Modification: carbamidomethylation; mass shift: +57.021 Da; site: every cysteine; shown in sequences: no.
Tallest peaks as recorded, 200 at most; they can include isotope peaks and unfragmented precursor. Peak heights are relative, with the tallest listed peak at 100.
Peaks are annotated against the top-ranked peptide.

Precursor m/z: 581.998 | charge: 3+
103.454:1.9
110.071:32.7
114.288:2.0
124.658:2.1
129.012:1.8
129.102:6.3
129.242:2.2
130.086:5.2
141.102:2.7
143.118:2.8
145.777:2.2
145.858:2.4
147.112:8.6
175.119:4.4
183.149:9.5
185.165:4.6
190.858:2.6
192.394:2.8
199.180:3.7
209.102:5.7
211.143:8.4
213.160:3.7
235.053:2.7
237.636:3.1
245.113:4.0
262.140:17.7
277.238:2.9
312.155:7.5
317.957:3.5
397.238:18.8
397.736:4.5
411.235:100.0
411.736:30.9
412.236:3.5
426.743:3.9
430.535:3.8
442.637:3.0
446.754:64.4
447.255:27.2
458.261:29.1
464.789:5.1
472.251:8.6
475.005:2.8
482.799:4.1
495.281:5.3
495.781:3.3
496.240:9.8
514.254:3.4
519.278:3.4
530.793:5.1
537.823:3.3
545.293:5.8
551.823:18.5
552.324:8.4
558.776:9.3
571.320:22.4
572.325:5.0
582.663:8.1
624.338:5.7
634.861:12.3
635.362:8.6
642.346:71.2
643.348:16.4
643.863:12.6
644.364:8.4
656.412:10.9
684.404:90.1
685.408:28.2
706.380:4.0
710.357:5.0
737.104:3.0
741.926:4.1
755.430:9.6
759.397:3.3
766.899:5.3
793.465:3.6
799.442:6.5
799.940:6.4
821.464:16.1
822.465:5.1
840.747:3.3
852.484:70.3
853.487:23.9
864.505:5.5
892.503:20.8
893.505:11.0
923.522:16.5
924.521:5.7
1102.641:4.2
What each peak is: 147.112 y1+, 262.140 y2+, 458.261 y4+, 545.293 y5+, 642.346 y6+, 755.430 y7+, 852.484 y8+, 426.743 y8++, 923.522 y9+, 530.793 y10++, 472.251 b4+, 571.320 b5+, 684.404 b6+, 821.464 b7+, 411.235 b7++, 892.503 b8+, 446.754 b8++, 495.281 b9++, 1102.641 b10+, 551.823 b10++, 643.863 b12++, 741.926 b14++, 799.442 b15++, 129.102 y1-H2O+, 130.086 y1-NH3+, 245.113 y2-NH3+, 624.338 y6-H2O+, 634.861 b12-H2O++, 656.412 a6+, 793.465 a7+, 864.505 a8+, 183.149 int PL-CO, 185.165 int VI-CO, 209.102 int HA, 211.143 int PL, 213.160 int VI, 312.155 int PVD, 496.240 int PSPVD, 110.071 immonium H, 411.736 b7++ isotope, 412.236 b7++ 2nd isotope, 447.255 b8++ isotope, 495.781 b9++ isotope, 552.324 b10++ isotope, 572.325 b5+ isotope, 635.362 b12-H2O++ isotope, 643.348 y6+ isotope, 644.364 b12++ isotope, 685.408 b6+ isotope, 799.940 b15++ isotope, 822.465 b7+ isotope, 853.487 y8+ isotope, 893.505 b8+ isotope, 924.521 y9+ isotope
Peptide: LRSDVIHAPLPSPVDK
Confidence in the match: very high
PTMs: none
Molecular formula: C78H130N22O23
Calculated monoisotopic mass: 1742.9679 Da
Cleavages seen: 11 of 15
Protein's organism: Homo sapiens
Neutral mass: 1742.972 Da

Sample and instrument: The sample was prepared from Homo sapiens. The sample: run type: fraction series; material: purified dynactin complex from brain; treatment: BS3 crosslinking; dose: 1.5 mM BS3; time: 2 hours crosslinking at 4 °C; extract: strong cation exchange crosslink enrichment; fraction: SCX fractions 20-21. Proteolysis was carried out with trypsin. The instrument was Orbitrap Fusion Lumos.